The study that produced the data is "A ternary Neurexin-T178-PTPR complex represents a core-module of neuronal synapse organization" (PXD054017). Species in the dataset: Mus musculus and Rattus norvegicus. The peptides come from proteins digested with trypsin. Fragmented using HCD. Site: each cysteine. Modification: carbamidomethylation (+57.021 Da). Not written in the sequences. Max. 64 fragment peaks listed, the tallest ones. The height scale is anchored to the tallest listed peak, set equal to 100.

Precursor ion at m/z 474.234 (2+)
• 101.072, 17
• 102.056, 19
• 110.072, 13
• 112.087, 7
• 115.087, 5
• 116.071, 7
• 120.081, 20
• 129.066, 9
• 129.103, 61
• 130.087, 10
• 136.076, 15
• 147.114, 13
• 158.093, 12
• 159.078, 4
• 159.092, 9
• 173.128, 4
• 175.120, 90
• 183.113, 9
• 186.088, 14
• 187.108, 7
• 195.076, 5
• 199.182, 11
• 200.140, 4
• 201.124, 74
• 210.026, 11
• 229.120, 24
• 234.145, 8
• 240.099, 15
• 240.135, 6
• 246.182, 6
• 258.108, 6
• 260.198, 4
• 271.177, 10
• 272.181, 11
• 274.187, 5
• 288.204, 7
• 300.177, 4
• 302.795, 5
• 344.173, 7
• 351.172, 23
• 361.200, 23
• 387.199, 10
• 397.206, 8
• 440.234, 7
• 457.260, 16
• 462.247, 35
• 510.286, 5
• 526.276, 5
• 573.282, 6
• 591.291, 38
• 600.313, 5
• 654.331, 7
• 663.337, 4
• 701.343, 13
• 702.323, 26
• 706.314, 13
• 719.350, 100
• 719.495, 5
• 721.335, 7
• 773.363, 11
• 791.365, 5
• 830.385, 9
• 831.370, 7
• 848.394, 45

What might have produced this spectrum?
VEQETWR (0.99)

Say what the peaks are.
y1 (175.120); y2 (361.200); y3 (462.247); y4 (591.291); y5 (719.350); y6 (848.394); b2 (229.120); y1-NH3 (158.093); y2-NH3 (344.173); y4-H2O (573.282); y5-H2O (701.343); y5-NH3 (702.323); y5-H2O 2+ (351.172); y6-H2O (830.385); y6-NH3 (831.370); a2 (201.124); int. EQ-H2O (240.099); int. EQ (258.108); immonium Q (101.072); immonium E (102.056); immonium R-NH3 (112.087); immonium W (159.092)

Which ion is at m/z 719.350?
m/z 719.350 is assigned as y5, that is, the last 5 residues (QETWR), charge 1+.

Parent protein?
Dedicator of cytokinesis protein 3 (Dock3, Q8CIQ7, Mus musculus), residues 1174 to 1180 (not unique: other genes encoding it, 2).

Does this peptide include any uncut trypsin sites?
Zero.

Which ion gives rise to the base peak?
For m/z 719.350, the assignment is y5: the last 5 residues (QETWR), charge 1+.